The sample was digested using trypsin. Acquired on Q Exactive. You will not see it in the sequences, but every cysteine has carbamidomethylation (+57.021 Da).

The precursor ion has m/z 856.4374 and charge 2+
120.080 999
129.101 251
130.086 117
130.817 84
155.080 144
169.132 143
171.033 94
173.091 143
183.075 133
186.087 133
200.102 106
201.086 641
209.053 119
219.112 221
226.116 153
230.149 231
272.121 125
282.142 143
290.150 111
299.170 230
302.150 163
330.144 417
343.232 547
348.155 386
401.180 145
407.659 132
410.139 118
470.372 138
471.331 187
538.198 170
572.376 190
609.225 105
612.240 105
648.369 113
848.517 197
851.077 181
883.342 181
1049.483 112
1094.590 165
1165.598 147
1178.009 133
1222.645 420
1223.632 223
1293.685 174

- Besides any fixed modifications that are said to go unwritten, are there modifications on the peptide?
  No, nothing to report.

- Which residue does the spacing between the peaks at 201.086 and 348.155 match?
  That is a gap of 147.069, so it matches phenylalanine (F) (residue mass 147.068).

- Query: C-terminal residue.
  Lysine (K)

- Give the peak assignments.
  343.23 y3, 471.33 y4, 572.38 y5, 848.52 y7, 1094.59 y9, 1222.65 y11, 1293.69 y12, 201.09 b2, 348.16 b3, 129.10 y1-H2O, 130.09 y1-NH3, 183.08 b2-H2O, 330.14 b3-H2O, 401.18 b4-H2O, 173.09 a2, 200.10 internal-AAG, 219.11 internal-AF, 230.15 internal-TK, 290.15 internal-AFA, 410.14 internal-MDY, 120.08 imm(F)

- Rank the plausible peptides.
  EAFAAGAMDYITKPVK
ID confidence: very strong